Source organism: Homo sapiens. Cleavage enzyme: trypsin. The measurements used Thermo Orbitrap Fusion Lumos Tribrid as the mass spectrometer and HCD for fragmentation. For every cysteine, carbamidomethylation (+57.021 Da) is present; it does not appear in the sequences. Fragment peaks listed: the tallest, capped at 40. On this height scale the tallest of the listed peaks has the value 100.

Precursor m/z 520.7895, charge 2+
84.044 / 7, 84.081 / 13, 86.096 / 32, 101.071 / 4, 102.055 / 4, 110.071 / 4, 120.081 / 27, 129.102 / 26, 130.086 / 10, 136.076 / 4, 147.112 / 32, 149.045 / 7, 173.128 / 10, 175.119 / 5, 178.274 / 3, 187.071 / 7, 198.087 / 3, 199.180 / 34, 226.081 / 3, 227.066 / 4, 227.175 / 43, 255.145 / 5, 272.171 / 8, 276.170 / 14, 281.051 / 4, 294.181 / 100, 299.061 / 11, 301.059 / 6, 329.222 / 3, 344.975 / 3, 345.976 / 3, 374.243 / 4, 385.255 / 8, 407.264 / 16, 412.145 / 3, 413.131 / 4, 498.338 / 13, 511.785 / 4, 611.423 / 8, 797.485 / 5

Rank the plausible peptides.
#1 QDGEILLPR: confident, 99%

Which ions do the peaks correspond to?
| m/z | ion |
|---|---|
| 175.119 | y1 |
| 272.171 | y2 |
| 385.255 | y3 |
| 498.338 | y4 |
| 611.423 | y5 |
| 797.485 | y7 |
| 255.145 | y2-NH3 |
| 226.081 | b2-H2O |
| 227.066 | b2-NH3 |
| 412.145 | b4-H2O |
| 413.131 | b4-NH3 |
| 101.071 | a1 |
| 511.785 | parent-H2O++ |
| 84.044 | imm E-H2O |
| 86.096 | imm L/I |
| 102.055 | imm E |

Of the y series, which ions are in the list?
y1, y2, y3, y4, y5 and y7.

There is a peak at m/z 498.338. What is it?
m/z 498.338, ion y4, the last 4 residues (LLPR), charge 1+.

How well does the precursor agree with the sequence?
Expected m/z 520.7904; deviation -1.7 ppm.